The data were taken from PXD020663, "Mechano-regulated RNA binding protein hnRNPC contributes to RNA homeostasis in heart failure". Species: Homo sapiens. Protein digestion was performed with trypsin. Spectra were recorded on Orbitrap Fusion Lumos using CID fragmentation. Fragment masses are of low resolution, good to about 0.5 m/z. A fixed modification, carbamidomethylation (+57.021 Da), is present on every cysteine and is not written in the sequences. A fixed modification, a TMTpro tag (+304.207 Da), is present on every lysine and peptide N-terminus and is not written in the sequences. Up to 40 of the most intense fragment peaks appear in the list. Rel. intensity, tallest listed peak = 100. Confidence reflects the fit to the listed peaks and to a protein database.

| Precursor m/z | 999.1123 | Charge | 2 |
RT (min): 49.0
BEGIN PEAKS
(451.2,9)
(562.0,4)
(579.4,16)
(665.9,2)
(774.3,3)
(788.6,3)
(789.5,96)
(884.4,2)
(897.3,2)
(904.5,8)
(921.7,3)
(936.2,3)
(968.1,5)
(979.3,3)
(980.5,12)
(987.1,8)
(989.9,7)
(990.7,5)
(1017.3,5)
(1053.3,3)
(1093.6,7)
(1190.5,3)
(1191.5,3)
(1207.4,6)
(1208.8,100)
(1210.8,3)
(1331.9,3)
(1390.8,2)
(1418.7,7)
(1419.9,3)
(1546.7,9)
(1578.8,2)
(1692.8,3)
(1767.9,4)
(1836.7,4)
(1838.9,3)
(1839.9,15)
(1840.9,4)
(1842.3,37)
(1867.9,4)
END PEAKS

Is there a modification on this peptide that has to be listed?
No modifications to list.

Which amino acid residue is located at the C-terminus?
That is lysine (K).

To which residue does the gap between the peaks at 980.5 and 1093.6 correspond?
A residue mass of 113.1, that of leucine or isoleucine (L/I), matches the observed gap of 113.1.

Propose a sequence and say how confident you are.
NKELDPIQK
Confidence in the match: 99%
Other possibilities: none

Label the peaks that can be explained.
y1+: 451.2
y2+: 579.4
y4+: 789.5
y5+: 904.5
b3+: 980.5
b4+: 1093.6
b5-H2O+: 1190.5
b5-NH3+: 1191.5
b5+: 1208.8
a7+: 1390.8
b7+: 1418.7
b8+: 1546.7
y8+: 1578.8

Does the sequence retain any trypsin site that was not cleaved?
Yes: after K2 (1 in all).

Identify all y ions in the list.
y1, y2, y4, y5 and y8.

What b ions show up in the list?
b3, b4, b5, b7 and b8.

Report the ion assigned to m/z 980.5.
The peak at m/z 980.5 is assigned to b3+, which represents the first 3 residues (NKE), charge 1+.